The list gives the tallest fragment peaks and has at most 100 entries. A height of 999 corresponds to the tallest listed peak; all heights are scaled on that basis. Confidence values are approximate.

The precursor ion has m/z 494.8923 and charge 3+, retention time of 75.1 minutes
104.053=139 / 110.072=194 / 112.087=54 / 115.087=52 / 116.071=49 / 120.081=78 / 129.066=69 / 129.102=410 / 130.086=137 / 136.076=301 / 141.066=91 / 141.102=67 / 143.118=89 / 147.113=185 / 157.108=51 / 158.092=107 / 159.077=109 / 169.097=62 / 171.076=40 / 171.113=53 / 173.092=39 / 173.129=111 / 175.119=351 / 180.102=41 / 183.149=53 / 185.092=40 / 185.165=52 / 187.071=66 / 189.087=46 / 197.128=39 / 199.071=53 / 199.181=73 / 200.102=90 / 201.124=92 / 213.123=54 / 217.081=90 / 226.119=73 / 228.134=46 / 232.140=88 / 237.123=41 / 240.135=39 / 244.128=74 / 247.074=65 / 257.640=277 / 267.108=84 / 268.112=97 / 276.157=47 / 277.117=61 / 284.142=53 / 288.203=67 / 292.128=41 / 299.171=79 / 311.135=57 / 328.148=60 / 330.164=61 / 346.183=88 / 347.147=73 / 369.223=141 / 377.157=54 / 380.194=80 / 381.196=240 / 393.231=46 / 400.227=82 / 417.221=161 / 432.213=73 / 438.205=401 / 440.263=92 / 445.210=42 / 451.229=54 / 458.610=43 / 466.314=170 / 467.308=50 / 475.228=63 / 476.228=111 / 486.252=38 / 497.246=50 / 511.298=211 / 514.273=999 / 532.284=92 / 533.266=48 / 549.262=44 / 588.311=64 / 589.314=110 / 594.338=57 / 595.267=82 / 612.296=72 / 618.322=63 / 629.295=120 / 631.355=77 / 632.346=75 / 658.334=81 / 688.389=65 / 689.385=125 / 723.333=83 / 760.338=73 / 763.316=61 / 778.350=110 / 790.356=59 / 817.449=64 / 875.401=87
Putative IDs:
  DKSTYQMDPANGR (prob. 99%)
Mods: none; Calculated monoisotopic mass: 1481.6569 Da; Error: -1.2 ppm; Share of listed intensity explained: 32%; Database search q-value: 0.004; Neutral mass: 1481.655 Da; Order not fixed by the main ion series: D1-K2, S3-T4
Ion assignments: 104.053 (imm M), 112.087 (imm R-NH3), 136.076 (imm Y), 157.108 (y(1)-H2O), 158.092 (y(1)-NH3), 175.119 (y(1)), 226.119 (b(2)-H2O), 232.140 (y(2)), 244.128 (b(2)), 257.640 (y(5)++), 346.183 (y(3)), 417.221 (y(4)), 432.213 (b(4)), 497.246 (y(5)-NH3), 514.273 (y(5)), 595.267 (b(5)), 629.295 (y(6)), 723.333 (b(6)), 760.338 (y(7))

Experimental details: Sample details: organism: Synechococcus; treatment: cyanophage infection. Digestion protease: trypsin. Which instrument and fragmentation? Q Exactive and HCD.